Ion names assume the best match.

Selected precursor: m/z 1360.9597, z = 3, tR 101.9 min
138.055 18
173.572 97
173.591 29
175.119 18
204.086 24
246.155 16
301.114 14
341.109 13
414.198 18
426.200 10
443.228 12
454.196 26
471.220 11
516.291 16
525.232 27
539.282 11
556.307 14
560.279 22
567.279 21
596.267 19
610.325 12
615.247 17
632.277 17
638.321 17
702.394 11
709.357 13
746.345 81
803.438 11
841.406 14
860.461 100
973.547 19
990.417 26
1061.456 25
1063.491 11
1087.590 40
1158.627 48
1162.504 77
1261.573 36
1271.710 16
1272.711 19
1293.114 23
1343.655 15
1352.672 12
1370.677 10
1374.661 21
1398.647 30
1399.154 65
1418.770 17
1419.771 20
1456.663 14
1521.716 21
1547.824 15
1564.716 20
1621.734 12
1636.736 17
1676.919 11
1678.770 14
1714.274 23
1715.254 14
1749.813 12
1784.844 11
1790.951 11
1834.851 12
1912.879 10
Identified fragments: y1 at 175.119 | y2 at 246.155 | y6 at 560.279 | y8 at 746.345 | y10 at 990.417 | y11 at 1061.456 | y12 at 1162.504 | y13 at 1261.573 | y14 at 1374.661 | y15 at 1521.716 | y16 at 1636.736 | y18 at 1912.879 | y26++ at 1398.647 | b4 at 414.198 | b5 at 471.220 | b9 at 841.406 | b5-NH3 at 454.196 | b6-NH3 at 567.279 | b7-NH3 at 638.321 | b8-NH3 at 709.357 | a5 at 443.228 | int. GNE at 301.114 | y26++ isotope at 1399.154
Putative IDs:
1) IGNEGLAADLTDDPDTEEALKEFDFLVTAEDGEGAGEAR (probable, 90%)
Chemical formula: C173H266N44O70
Calculated mass: 4079.8607 Da
Error: -0.8 ppm
Explained intensity: 41%
Backbone bonds with an ion: 16 of 38
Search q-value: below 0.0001
Protein: Striatin-3 (Strn3, Q9ERG2)
Protein positions: 282-320
Precursor neutral mass: 4079.857 Da
Order not shown by the fragments: I1-E4, L6-D9, L10-D13, P14-K21, E22-F23, E30-D31, G32-E33, G34-E37

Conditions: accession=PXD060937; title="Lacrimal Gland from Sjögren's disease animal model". The biological source of the sample is Mus musculus. Conditions of this sample: material: lacrimal gland; strain: BALB/c; health: healthy control; time: 38 weeks of age; extract: urea lysate, S-Trap tryptic digest. The enzyme used for digestion was trypsin. Precursors were fragmented using HCD; instrument: Orbitrap Fusion ETD.